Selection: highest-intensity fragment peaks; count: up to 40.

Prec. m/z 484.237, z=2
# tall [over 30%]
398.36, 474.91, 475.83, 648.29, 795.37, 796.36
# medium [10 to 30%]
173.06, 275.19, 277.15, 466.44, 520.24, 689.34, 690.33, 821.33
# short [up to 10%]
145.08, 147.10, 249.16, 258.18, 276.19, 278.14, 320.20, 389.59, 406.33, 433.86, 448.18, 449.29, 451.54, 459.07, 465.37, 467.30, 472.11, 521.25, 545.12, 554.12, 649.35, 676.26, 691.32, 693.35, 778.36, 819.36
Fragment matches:
- y1, 147.10
- y2, 275.19
- y3, 406.33
- y4, 520.24
- y5, 648.29
- y6, 795.37
- y6²⁺, 398.36
- y7²⁺, 433.86
- b2, 173.06
- b3, 320.20
- b4, 448.18
- b6, 693.35
- b7, 821.33
- y2-NH3, 258.18
- y6-NH3, 778.36
- b6-NH3, 676.26
- a2, 145.08
- p-H2O²⁺, 474.91
- y4 isotope, 521.25
- y5 isotope, 649.35
- y6 isotope, 796.36
Candidates: {"TAFQNMQK": 0.99}
Theoretical neutral mass: 966.4593 Da
Cleavages seen: 7 of 7
Species: Magallana gigas
Residues the ladder does not order: none

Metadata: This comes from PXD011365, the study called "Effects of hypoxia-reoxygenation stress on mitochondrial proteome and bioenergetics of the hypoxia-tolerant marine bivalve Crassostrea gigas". The origin of the sample is Magallana gigas. Experimental condition: material: gill mitochondria; extract: phosphoprotein-enriched mitochondrial proteins. Proteolysis was carried out with trypsin. Expect fragment mass errors of up to 0.5 m/z.